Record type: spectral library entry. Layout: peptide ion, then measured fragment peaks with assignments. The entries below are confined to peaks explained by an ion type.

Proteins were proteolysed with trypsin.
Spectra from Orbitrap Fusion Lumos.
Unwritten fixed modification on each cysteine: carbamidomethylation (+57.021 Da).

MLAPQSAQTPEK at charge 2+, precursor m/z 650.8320
129.102 | 164 [y1-H2O] / 147.113 | 210 [y1] / 217.137 | 379 [a2] / 245.132 | 243 [b2] / 258.145 | 654 [y2-H2O] /
373.208 | 158 [y3] / 474.254 | 89 [y4] / 484.740 | 78 [y9-NH3++] / 760.384 | 368 [y7] / 871.416 | 91 [y8-NH3] /
888.442 | 157 [y8] / 985.496 | 999 [y9] / 1056.526 | 110 [y10]
How sure: almost certain

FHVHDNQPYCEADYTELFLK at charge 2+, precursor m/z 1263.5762
260.197 | 263 [y2] / 285.134 | 520 [b2] / 407.265 | 248 [y3] / 451.181 | 383 [int(ADYT)] / 495.195 | 270 [int(HDNQ)] /
520.349 | 194 [y4] / 636.290 | 277 [b5] / 714.285 | 290 [b11++] / 736.261 | 324 [int(PYCEAD)] / 750.319 | 209 [b6] /
767.356 | 159 [y12-H2O++] / 878.386 | 893 [b7] / 913.501 | 186 [y7] / 930.374 | 265 [b15-H2O++] / 939.374 | 171 [b15++] /
1138.511 | 173 [b9] / 1427.572 | 216 [b11] / 1595.626 | 287 [b13-H2O] / 1613.639 | 999 [b13] / 1648.750 | 534 [y13]
How sure: almost certain